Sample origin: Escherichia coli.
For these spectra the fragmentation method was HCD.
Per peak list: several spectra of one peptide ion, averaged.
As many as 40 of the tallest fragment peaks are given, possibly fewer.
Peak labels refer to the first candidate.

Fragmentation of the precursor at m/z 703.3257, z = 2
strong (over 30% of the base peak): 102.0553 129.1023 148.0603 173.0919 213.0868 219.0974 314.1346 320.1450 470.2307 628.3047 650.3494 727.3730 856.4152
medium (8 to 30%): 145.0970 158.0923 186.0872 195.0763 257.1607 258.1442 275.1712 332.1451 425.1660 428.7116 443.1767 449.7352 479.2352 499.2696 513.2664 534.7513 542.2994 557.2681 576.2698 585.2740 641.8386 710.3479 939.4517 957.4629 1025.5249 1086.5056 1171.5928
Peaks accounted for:
148.0603 y(1)
219.0974 y(2)
320.1450 y(3)
186.0872 b(2)
557.2681 b(5)
628.3047 b(6)
727.3730 b(7)
856.4152 b(8)
428.7116 b(8)++
957.4629 b(9)
479.2352 b(9)++
1086.5056 b(10)
710.3479 b(7)-NH3
939.4517 b(9)-H2O
470.2307 b(9)-H2O++
534.7513 b(10)-H2O++
585.2740 b(11)-H2O++
158.0923 a(2)
145.0970 internal TA-CO
173.0919 internal TA
314.1346 internal TET-H2O
332.1451 internal TET
102.0553 imm(E)
First choice: NAKNEAVETETAE
Reliability: 99%
PTMs: none
Theoretical neutral mass: 1404.6369 Da
Protein: Uncharacterized Nudix hydrolase YfcD (yfcD, P65556)
Residues: 168-180
Organism: Escherichia coli